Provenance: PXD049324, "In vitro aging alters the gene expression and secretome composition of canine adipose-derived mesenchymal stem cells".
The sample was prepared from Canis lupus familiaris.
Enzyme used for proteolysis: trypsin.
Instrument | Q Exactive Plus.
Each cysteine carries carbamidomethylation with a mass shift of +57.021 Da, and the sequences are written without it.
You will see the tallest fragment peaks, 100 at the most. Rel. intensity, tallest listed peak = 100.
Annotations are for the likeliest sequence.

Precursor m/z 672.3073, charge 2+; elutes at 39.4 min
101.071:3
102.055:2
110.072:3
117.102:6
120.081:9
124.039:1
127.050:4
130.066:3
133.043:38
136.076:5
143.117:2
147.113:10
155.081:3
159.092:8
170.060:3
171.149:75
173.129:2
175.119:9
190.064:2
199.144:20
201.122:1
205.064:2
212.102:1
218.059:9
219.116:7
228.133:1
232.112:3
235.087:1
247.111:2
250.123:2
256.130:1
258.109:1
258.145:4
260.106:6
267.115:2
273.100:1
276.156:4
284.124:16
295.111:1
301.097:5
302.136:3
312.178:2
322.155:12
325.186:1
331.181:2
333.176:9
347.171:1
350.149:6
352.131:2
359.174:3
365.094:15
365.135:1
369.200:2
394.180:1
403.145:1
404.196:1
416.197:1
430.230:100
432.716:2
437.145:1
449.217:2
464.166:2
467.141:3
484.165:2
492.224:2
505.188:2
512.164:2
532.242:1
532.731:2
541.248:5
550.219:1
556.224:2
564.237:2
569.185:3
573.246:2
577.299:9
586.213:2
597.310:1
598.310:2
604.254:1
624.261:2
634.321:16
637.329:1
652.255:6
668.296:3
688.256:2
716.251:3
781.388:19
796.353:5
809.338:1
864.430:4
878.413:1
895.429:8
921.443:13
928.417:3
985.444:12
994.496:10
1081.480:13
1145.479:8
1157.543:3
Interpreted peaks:
- y1 +K, 147.113
- y2 +E, 276.156
- y3 +G, 333.176
- y4 +P, 430.230
- y5 +F, 577.299
- y6 +G, 634.321
- y7 +F, 781.388
- y8 +M(+15.99), 928.417
- y9 +G, 985.444
- y10 +C, 1145.479
- y10++, 573.246
- b2 +VV, 199.144
- b3 +C, 359.174
- b4 +G, 416.197
- y2-H2O, 258.145
- y8-CH4SO, 864.430
- y9-CH4SO, 921.443
- y10-CH4SO, 1081.480
- y10-H2O++, 564.237
- a2, 171.149
- a3, 331.181
- internal-PG, 155.081
- internal-CG-CO, 190.064
- internal-GM(+15.99), 205.064
- internal-CG, 218.059
- internal-VC-CO, 232.112
- internal-VC, 260.106
- internal-M(+15.99)F-CO, 267.115
- internal-PGE, 284.124
- internal-M(+15.99)F, 295.111
- internal-GM(+15.99)F, 352.131
- internal-CGM(+15.99), 365.094
- internal-FGFP, 449.217
- internal-VCGM(+15.99), 464.166
- internal-CGM(+15.99)F, 512.164
- imm. E, 102.055
- imm. F, 120.081
- imm. C(cam), 133.043
Rank 1: VVCGM(+15.99)FGFPGEK
Probability: 0.99
Other contenders: none
Formula: C60H90N14O17S2
Calculated monoisotopic mass: 1342.6050 Da
Explained intensity: 71%
Cleavages seen: 10 of 11
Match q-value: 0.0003
Measured neutral mass: 1342.600 Da